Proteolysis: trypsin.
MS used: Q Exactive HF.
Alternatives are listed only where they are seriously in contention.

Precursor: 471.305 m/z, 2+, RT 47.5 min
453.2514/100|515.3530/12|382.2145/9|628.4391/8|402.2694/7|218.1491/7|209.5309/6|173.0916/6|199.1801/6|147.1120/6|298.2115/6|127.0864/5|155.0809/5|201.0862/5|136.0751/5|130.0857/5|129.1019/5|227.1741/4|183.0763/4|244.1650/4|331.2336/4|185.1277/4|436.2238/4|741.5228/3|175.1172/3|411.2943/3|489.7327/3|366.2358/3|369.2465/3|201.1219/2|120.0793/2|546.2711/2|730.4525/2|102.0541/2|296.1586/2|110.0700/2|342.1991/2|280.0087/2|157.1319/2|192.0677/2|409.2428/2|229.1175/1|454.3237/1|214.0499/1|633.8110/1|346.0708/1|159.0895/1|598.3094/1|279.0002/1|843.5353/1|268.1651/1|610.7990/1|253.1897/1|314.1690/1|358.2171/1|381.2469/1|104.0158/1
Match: EALLLALAK (99%)
Mods: none
Formula: C44H80N10O12
Theoretical neutral mass: 940.5957 Da
Share of listed intensity explained: 32%
Cleavages seen: 7 of 8
Identified fragments: 102.05: a1; 129.10: y1-H2O; 130.09: y1-NH3; 147.11: y1; 173.09: a2; 183.08: b2-H2O; 201.09: b2; 201.12: y2-NH3; 218.15: y2; 296.16: b3-H2O; 298.21: ALL internal; 314.17: b3; 331.23: y3; 369.25: LALA internal; 402.27: y4; 409.24: b4-H2O; 411.29: ALLL internal; 515.35: y5; 628.44: y6; 741.52: y7